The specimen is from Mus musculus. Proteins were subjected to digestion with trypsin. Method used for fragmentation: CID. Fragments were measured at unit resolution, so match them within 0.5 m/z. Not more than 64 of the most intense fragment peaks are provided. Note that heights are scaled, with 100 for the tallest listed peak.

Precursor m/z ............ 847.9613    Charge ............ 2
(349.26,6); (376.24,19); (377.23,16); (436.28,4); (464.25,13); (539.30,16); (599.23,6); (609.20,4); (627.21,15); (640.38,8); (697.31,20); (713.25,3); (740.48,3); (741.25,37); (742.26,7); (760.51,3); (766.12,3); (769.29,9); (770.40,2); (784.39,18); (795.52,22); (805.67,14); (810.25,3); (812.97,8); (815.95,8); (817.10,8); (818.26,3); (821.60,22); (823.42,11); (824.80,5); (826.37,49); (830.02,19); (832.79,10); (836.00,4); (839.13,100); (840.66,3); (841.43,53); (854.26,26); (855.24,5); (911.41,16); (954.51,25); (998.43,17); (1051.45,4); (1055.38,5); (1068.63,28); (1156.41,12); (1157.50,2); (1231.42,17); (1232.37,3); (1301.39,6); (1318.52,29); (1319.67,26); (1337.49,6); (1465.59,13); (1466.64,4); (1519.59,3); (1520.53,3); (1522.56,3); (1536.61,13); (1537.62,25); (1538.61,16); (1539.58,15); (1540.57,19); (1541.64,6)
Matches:
* (+229.16)-FSYNLGSGTYK(+229.16) (confidence 0.99)
Calculated mass: 1693.9081 Da
Intensity explained: 64%
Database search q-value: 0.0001
Species: Mus musculus
Peak labels: 349.26 a(1); 376.24 y(1); 377.23 b(1); 436.28 a(2); 464.25 b(2); 539.30 y(2); 599.23 a(3); 609.20 b(3)-H2O; 627.21 b(3); 640.38 y(3); 697.31 y(4); 713.25 a(4); 741.25 b(4); 742.26 b(4) 13C; 784.39 y(5); 823.42 y(6)-H2O; 826.37 a(5); 839.13 precursor-H2O 2+; 841.43 y(6); 854.26 b(5); 855.24 b(5) 13C; 911.41 b(6); 954.51 y(7); 998.43 b(7); 1051.45 y(8)-NH3; 1055.38 b(8); 1068.63 y(8); 1156.41 b(9); 1157.50 b(9) 13C; 1318.52 y(10)